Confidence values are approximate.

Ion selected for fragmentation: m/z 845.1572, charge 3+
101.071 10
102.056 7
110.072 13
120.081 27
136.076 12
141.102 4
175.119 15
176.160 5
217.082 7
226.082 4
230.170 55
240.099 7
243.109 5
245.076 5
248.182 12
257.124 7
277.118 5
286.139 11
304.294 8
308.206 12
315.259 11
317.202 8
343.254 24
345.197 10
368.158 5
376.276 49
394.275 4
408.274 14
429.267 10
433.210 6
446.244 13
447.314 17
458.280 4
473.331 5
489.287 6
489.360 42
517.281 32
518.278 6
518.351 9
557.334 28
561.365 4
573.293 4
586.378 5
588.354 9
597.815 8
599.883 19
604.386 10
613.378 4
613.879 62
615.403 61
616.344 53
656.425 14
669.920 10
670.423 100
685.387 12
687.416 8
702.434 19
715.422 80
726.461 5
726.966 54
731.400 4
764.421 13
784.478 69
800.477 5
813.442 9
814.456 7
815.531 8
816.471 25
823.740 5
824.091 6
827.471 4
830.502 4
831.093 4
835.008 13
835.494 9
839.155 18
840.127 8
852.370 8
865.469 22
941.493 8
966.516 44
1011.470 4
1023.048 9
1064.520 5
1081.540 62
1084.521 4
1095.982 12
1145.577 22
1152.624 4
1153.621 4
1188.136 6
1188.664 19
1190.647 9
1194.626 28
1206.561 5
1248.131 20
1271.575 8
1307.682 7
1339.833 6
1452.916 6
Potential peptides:
- [TMT6plex]-DLK[TMT6plex]PSNLLLN[Deamidated]TTC[Carbamidomethyl]DLK[TMT6plex], fairly high, 95%
- [TMT6plex]-DLK[TMT6plex]PSNLLIN[Deamidated]TTC[Carbamidomethyl]DLK[TMT6plex], very low, 5%
Calculated mass: 2532.4442 Da
Precursor mass error: +2.2 ppm
Matched intensity: 47%
Neutral mass: 2532.450 Da
Explained peaks, assuming the first: {"int(N[Deamidated]T)": 217.08, "intact tag": 230.17, "a1": 317.20, "b1": 345.20, "y1": 376.28, "b3++": 408.27, "b2": 458.28, "y2": 489.36, "b6++": 557.33, "y3-H2O": 586.38, "y8++": 597.82, "y3": 604.39, "b7++": 613.88, "b8++": 670.42, "b9++": 726.97, "y4": 764.42, "b10++": 784.48, "b3": 815.53, "b11++": 835.01, "precursor-H2O+++": 839.16, "y5": 865.47, "y6": 966.52, "b14++": 1023.05, "y7-NH3": 1064.52, "y7": 1081.54, "y8": 1194.63, "b8": 1339.83, "b9": 1452.92}

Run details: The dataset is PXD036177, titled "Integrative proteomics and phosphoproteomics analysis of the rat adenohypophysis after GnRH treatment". The biological material was derived from Rattus norvegicus. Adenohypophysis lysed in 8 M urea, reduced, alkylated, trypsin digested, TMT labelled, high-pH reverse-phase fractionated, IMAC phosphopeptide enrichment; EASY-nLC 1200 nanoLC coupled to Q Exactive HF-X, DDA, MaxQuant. Recorded for this sample: material: adenohypophysis; multiplexed conditions: negative control and GnRH (gonadorelin) treated. enzyme=trypsin. Fragmentation was done with HCD.